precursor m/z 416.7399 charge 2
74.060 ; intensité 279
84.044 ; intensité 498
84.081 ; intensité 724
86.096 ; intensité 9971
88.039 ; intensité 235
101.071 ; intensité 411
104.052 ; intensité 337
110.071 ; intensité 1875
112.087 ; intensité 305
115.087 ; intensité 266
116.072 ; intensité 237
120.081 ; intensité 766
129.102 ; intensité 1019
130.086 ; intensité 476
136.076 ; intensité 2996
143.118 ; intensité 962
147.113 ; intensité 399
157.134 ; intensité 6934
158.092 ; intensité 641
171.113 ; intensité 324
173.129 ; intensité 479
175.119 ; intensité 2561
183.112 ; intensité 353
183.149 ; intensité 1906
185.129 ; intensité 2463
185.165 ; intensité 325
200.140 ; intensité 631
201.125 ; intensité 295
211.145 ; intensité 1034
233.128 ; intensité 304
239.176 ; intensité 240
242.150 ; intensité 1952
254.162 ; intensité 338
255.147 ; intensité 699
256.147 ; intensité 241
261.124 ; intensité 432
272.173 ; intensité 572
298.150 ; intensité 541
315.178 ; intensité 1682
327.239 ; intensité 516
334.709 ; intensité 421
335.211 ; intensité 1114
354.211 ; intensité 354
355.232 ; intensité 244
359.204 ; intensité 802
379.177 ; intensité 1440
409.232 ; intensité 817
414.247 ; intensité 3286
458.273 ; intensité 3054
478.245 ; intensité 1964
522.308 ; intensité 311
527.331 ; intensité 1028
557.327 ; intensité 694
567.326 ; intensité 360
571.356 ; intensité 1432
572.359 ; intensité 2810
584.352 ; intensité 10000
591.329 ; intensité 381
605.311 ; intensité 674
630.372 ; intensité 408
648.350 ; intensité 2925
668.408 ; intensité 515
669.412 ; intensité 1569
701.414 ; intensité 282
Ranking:
1. ALGLVGM[+15.9949]R - near certain, 99%
Modifications: oxidation on M7 | Molecular formula: C35H65N11O10S | Calculated monoisotopic mass: 831.4637 Da | Mass error: +1.9 ppm | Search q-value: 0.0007 | Protein match: Small nuclear ribonucleoprotein Sm D3 (TGME49_309740, A0A125YS35) | Protein positions: 96-103 | Protein's organism: Toxoplasma gondii | Observed mass: 831.465 Da
Peaks accounted for: 584.35 [y(6)-CH4SO], 86.10 [immonium L/I], 157.13 [a(2)], 414.25 [y(4)-CH4SO], 648.35 [y(6)], 175.12 [y(1)], 185.13 [b(2)], 478.25 [y(4)], 242.15 [b(3)], 315.18 [y(3)-CH4SO], 379.18 [y(3)], 527.33 [y(5)-CH4SO], 158.09 [y(1)-NH3], 327.24 [a(4)], 591.33 [y(5)], 104.05 [immonium M], 112.09 [immonium R-NH3], 355.23 [b(4)]

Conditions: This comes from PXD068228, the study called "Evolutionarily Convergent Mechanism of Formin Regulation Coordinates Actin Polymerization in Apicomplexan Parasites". The sample was prepared from Toxoplasma gondii ME49. The peptides come from proteins digested with trypsin. Spectrometer: Orbitrap Eclipse.